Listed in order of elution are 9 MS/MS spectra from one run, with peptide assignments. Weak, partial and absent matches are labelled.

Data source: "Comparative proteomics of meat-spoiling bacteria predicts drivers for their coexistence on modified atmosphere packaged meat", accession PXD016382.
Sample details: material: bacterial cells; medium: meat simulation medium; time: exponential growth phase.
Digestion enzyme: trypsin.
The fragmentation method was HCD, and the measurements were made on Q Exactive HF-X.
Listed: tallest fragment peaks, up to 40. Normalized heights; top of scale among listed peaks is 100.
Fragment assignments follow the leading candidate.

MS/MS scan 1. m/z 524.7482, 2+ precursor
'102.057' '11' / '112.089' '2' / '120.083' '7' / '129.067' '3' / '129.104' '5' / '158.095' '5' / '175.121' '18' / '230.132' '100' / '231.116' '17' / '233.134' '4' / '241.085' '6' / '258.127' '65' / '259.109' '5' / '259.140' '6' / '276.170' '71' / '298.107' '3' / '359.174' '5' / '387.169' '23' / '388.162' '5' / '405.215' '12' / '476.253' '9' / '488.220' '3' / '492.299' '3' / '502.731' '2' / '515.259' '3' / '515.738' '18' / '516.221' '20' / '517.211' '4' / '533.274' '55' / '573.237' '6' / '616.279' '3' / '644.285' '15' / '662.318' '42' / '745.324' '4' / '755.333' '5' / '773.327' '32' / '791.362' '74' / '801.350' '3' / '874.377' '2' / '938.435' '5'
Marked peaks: none made
Top hit: no confident match
Measured neutral mass: 1047.482 Da

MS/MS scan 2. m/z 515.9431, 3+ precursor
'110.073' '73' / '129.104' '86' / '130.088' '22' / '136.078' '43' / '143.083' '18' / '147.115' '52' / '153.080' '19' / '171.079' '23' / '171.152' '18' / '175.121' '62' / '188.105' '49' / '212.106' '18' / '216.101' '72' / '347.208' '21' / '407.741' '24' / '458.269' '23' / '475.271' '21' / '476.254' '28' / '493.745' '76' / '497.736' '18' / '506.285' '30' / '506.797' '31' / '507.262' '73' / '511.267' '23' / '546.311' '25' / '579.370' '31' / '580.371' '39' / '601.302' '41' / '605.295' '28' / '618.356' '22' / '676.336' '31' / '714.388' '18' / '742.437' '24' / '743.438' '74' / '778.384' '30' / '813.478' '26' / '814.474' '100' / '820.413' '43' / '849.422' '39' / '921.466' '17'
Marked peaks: 147.115 = y1, 618.356 = y5, 820.413 = y7, 921.466 = y8, 511.267 = b5, 129.104 = y1-H2O, 130.088 = y1-NH3
Top hit: GKNPNITSDETLQK picked at isotope +1, 90%
Taxon: Leuconostoc gelidum; Measured neutral mass: 1544.807 Da (M+1 peak)

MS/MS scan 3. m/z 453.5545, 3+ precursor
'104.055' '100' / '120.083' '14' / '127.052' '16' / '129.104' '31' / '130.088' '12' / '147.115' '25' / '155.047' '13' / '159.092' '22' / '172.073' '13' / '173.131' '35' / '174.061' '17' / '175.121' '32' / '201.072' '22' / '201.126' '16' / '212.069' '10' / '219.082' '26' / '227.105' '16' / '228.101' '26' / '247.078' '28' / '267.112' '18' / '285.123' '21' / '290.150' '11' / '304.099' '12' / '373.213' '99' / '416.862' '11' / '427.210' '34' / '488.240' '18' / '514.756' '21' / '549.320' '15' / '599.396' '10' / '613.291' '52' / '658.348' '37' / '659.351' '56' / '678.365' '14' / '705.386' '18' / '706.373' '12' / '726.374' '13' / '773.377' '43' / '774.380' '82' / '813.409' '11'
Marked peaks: 175.121 = y1, 290.150 = y2, 427.210 = y3, 613.291 = y4, 726.374 = y5, 813.409 = y6, 514.756 = y9²⁺, 172.073 = b2, 155.047 = b2-NH3, 212.069 = b3-NH3, 159.092 = immonium W
Top hit: GNGTGGTSIWHDR picked at isotope +1, 99%
Measured neutral mass: 1357.642 Da (M+1 peak)

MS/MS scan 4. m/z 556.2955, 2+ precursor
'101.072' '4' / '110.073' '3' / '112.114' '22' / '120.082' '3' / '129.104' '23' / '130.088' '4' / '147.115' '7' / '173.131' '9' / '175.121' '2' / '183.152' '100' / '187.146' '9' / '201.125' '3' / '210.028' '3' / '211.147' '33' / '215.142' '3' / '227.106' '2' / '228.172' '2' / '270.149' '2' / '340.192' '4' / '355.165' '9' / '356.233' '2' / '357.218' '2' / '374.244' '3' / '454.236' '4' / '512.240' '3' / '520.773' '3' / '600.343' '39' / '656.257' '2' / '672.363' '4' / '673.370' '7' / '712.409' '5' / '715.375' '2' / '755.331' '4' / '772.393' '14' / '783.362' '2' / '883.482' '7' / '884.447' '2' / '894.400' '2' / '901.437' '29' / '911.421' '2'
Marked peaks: 147.115 = y1, 374.244 = y3, 600.343 = y5, 715.375 = y6, 772.393 = y7, 901.437 = y8, 211.147 = b2, 340.192 = b3, 512.240 = b5, 129.104 = y1-H2O, 130.088 = y1-NH3, 228.172 = y2-H2O, 356.233 = y3-H2O, 357.218 = y3-NH3, 183.152 = a2, 227.106 = int. PE, 355.165 = int. PEQ, 454.236 = int. PEQV, 101.072 = immonium Q
Top hit: [Delta:H(2)C(2)]-ALEGDPEQVK, 85%; else anything else, 15%
Measured neutral mass: 1110.576 Da

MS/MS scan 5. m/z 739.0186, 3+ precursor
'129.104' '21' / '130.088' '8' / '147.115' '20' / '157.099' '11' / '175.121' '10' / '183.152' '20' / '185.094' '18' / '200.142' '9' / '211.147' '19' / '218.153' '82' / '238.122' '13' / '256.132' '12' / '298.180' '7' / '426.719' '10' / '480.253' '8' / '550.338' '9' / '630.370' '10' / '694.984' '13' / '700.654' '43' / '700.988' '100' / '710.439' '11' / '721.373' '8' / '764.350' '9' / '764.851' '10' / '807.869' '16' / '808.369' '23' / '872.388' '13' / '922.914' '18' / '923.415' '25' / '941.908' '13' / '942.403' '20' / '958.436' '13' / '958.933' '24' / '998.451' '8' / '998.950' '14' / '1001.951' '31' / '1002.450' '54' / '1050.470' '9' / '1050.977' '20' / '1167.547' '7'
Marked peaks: 147.115 = y1, 218.153 = y2, 480.253 = y4, 426.719 = y7²⁺, 1167.547 = y10, 807.869 = y15²⁺, 872.388 = y16²⁺, 922.914 = y17²⁺, 958.436 = y18²⁺, 1001.951 = y19²⁺, 1050.470 = y20²⁺, 700.654 = y20³⁺, 211.147 = b2, 298.180 = b3, 998.451 = b19²⁺, 129.104 = y1-H2O, 130.088 = y1-NH3, 200.142 = y2-H2O, 183.152 = a2, 238.122 = int. PSA-H2O, 256.132 = int. PSA, 700.988 = y20³⁺+i, 808.369 = y15²⁺+i, 923.415 = y17²⁺+i, 958.933 = y18²⁺+i, 998.950 = b19²⁺+i, 1002.450 = y19²⁺+i, 1050.977 = y20²⁺+i
Top hit: IPSATEAGM[Oxidation]TAAEDTRDFDAK picked at isotope +2, 99%
Measured neutral mass: 2214.034 Da (M+2 peak)

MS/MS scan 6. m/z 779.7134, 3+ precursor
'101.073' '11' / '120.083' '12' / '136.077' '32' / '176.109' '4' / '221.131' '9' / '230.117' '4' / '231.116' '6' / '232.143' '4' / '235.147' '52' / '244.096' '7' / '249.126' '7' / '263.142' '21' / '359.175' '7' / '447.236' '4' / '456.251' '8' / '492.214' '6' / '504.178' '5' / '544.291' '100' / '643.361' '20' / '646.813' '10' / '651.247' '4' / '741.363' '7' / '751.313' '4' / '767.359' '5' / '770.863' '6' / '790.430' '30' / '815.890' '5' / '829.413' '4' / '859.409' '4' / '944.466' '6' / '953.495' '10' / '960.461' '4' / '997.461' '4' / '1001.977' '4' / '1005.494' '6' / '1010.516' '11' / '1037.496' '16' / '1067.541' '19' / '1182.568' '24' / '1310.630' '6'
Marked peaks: 767.359 = y13²⁺, 815.890 = y14²⁺, 859.409 = y15²⁺, 944.466 = y17²⁺, 1001.977 = y18²⁺, 1037.496 = y19²⁺, 263.142 = b2, 1005.494 = y19-CH4SO²⁺, 235.147 = a2, 244.096 = int. ADG, 101.073 = immonium Q, 136.077 = immonium Y
Top hit: YVADGISPHLAQQATEEM[Oxidation]MTK picked at isotope +1, 45%; else YVADGISPHLAQQATEEMM[Oxidation]TK picked at isotope +1, 40%
Measured neutral mass: 2336.118 Da (M+1 peak)

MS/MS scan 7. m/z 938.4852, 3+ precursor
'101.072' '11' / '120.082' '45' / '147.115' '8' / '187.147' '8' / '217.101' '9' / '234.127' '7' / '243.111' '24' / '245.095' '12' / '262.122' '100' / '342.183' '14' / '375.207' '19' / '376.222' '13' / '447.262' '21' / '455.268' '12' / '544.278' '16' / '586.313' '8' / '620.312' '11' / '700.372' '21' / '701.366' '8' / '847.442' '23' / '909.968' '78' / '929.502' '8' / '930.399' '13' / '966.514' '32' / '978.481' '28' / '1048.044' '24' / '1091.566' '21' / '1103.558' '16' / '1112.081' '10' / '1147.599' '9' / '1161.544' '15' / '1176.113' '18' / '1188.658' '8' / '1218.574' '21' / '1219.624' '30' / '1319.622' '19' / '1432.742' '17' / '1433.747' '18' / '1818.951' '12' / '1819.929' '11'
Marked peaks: 147.115 = y1, 376.222 = y3, 447.262 = y4, 909.968 = y17²⁺, 966.514 = y18²⁺, 1048.044 = y19²⁺, 1112.081 = y20²⁺, 1147.599 = y21²⁺, 1176.113 = y22²⁺, 1219.624 = y23²⁺, 262.122 = b2, 375.207 = b3, 1091.566 = b10, 1103.558 = y20-NH3²⁺, 245.095 = b2-NH3, 234.127 = a2, 101.072 = immonium Q, 120.082 = immonium F
Top hit: FNLSGAQYLPTSDDSDKSVQLVATQK picked at isotope +1, 90%
Measured neutral mass: 2812.434 Da (M+1 peak)

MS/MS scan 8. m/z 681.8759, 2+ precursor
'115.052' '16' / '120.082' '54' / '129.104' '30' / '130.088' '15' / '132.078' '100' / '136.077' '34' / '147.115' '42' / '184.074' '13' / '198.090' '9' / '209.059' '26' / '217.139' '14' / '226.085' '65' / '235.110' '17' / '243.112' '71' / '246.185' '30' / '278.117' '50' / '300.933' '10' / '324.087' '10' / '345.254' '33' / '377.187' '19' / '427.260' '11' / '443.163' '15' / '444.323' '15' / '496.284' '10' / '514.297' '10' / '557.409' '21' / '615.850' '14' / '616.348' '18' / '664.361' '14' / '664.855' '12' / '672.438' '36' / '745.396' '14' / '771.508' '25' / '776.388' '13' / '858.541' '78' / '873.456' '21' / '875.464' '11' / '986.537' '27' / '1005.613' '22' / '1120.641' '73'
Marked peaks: 147.115 = y1, 246.185 = y2, 345.254 = y3, 444.323 = y4, 557.409 = y5, 672.438 = y6, 771.508 = y7, 858.541 = y8, 1005.613 = y9, 1120.641 = y10, 243.112 = b2, 129.104 = y1-H2O, 130.088 = y1-NH3, 615.850 = y11-H2O²⁺, 226.085 = b2-NH3, 235.110 = int. FS, 427.260 = int. VDLV, 120.082 = immonium F, 616.348 = y11-H2O²⁺+i
Top hit: NQN[Deamidated]FSVDLVVVK, 99%
Taxon: Leuconostoc gelidum; Measured neutral mass: 1361.737 Da

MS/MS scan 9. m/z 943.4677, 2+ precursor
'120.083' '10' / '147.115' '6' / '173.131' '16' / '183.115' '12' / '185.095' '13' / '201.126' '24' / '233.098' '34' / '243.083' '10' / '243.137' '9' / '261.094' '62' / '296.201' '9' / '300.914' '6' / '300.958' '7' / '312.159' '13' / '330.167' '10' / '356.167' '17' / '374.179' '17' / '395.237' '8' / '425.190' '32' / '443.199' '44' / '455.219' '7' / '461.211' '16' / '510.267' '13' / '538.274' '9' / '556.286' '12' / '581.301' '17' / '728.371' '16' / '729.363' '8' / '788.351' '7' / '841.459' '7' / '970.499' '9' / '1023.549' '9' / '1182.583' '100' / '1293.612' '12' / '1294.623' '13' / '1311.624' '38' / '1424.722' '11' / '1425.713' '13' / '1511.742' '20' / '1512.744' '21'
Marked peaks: 147.115 = y1, 395.237 = y3, 510.267 = y4, 581.301 = y5, 728.371 = y6, 841.459 = y7, 970.499 = y8, 1182.583 = y10, 1311.624 = y11, 1424.722 = y12, 1511.742 = y13, 261.094 = b2, 374.179 = b3, 461.211 = b4, 1293.612 = y11-H2O, 243.083 = b2-H2O, 356.167 = b3-H2O, 443.199 = b4-H2O, 556.286 = b5-H2O, 233.098 = a2, 173.131 = int. LS-CO, 183.115 = int. LS-H2O, 201.126 = int. LS, 243.137 = int. IE, 312.159 = int. SIE-H2O, 330.167 = int. SIE, 455.219 = int. IEPD, 120.083 = immonium F, 1294.623 = y11-H2O+i, 1425.713 = y12+i, 1512.744 = y13+i
Top hit: EMLSIEPDELFADTFK picked at isotope +1, 99%
Taxon: Leuconostoc gelidum; Measured neutral mass: 1884.921 Da (M+1 peak)